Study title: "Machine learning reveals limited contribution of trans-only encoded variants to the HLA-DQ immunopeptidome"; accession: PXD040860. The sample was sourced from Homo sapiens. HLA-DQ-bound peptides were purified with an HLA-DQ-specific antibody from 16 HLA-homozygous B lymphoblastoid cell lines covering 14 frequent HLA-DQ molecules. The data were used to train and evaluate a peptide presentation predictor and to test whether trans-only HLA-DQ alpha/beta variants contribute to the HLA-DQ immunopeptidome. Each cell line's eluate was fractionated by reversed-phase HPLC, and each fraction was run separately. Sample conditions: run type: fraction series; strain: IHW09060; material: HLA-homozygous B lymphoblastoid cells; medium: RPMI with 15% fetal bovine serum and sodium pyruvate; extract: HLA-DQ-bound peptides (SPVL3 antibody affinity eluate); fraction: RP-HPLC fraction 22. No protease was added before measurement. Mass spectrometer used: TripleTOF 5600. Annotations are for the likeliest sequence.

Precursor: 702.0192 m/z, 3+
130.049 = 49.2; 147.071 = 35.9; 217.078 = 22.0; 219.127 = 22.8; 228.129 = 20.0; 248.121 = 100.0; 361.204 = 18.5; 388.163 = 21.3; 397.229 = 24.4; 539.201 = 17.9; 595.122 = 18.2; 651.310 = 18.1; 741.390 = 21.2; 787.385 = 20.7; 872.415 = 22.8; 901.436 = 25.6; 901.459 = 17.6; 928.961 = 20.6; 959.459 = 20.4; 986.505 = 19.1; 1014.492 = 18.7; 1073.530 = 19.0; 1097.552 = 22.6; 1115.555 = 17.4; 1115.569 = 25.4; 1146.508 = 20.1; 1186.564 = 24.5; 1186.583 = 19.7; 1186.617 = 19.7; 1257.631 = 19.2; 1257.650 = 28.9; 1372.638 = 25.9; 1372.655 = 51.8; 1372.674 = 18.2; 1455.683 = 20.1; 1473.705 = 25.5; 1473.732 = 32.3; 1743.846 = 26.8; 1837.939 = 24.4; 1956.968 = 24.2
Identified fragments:
mz,ion
130.049,y_1-NH3
147.071,y_1
217.078,int(DT)
228.129,b_2
248.121,y_2
361.204,y_3
741.390,b_6
872.415,b_16++
901.436,y_9-NH3
928.961,b_17++
986.505,a_8
1014.492,b_8
1073.530,y_11-NH3
1097.552,b_9-H2O
1115.555,b_9
1186.583,b_10
1257.631,b_11
1372.655,b_12
1455.683,b_13-H2O
1473.705,b_13
1743.846,b_16
Rank 1: LNEDLRSWTAADTAAQITQ, probability 99%
Molecular formula: C89H142N26O33
Explained intensity: 58%
Bond coverage: 11 of 18
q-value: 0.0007
Observed mass: 2103.036 Da
Residues whose order the peaks leave open: L1-N2, E3-R6, S7-W8, A14-Q16